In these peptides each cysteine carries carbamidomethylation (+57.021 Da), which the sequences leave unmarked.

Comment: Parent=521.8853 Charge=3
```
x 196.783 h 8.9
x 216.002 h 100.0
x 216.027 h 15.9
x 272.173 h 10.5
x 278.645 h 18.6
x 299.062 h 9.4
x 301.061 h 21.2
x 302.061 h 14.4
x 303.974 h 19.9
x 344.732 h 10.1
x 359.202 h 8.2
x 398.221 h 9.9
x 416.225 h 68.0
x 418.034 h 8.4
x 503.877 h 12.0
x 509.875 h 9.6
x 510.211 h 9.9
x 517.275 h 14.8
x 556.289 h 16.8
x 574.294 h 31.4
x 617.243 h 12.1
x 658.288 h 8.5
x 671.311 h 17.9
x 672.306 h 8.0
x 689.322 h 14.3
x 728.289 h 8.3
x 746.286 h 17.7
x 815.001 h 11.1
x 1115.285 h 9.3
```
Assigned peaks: y2 at 272.17, y3 at 359.20, y4 at 416.23, y5 at 517.28, y6 at 574.29, y7 at 689.32, b5 at 617.24, b6 at 746.29, y6-H2O at 556.29, y6-H2O++ at 278.65, y7-H2O at 671.31, y12-H2O++ at 658.29
Sequence: DDKEEEEDGTGSPR
Confidence: very high
Mods: none
Chemical formula: C60H94N18O31
Explained intensity: 45%
From protein: Beta-arrestin-1 (ARRB1, P17870)
Protein positions: 401-414
Organism: Bos taurus
Precursor neutral mass: 1562.634 Da

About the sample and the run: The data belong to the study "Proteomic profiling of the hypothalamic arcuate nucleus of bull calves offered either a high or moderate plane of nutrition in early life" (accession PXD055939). The specimen is from Bos taurus. Sample conditions: material: hypothalamic arcuate nucleus. Digest: trypsin. The instrument was Q Exactive HF, and the fragmentation method was HCD.